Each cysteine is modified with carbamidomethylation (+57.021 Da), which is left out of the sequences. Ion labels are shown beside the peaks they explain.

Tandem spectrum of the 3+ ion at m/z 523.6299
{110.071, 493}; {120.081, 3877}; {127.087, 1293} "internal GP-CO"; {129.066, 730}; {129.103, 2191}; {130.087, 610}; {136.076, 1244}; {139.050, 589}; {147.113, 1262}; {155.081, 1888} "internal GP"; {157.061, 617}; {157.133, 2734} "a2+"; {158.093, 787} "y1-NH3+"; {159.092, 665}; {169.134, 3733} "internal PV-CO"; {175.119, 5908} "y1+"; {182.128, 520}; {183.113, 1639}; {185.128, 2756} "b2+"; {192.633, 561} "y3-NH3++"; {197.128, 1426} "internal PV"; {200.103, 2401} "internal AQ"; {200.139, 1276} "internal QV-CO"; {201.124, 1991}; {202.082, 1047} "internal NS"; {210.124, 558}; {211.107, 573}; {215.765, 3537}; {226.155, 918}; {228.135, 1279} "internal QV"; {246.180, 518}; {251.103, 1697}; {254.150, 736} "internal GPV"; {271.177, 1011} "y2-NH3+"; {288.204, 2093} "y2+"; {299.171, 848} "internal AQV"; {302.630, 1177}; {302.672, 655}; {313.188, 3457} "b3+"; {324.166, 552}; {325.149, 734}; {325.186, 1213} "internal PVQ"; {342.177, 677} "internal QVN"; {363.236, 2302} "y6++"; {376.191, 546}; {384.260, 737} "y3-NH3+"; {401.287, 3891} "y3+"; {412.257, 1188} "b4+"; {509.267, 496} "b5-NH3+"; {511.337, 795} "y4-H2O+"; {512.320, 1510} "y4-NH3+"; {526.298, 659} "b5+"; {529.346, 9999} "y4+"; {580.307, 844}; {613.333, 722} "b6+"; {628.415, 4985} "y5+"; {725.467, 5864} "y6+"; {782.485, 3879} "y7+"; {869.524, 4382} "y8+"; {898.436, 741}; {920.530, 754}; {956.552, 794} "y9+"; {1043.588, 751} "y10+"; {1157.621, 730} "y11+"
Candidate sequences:
* IAQVNSSSGPVQLLR (confidence 0.99)
Calculated mass: 1567.8682 Da; Explained intensity: 73%; Cleavages seen: 13 of 14; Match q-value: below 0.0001; Protein match: Calpain A (EmuJ_000911200, A0A068Y9K5); Position in protein: 335-349; Organism: Echinococcus multilocularis

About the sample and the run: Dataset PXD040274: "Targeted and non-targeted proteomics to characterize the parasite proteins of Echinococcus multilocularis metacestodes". Material from Echinococcus multilocularis was analysed. Sample conditions: material: metacestode vesicle tissue; method: nanoLC C18, Q Exactive, data-dependent label-free. Protease used: trypsin. For these spectra the fragmentation method was HCD.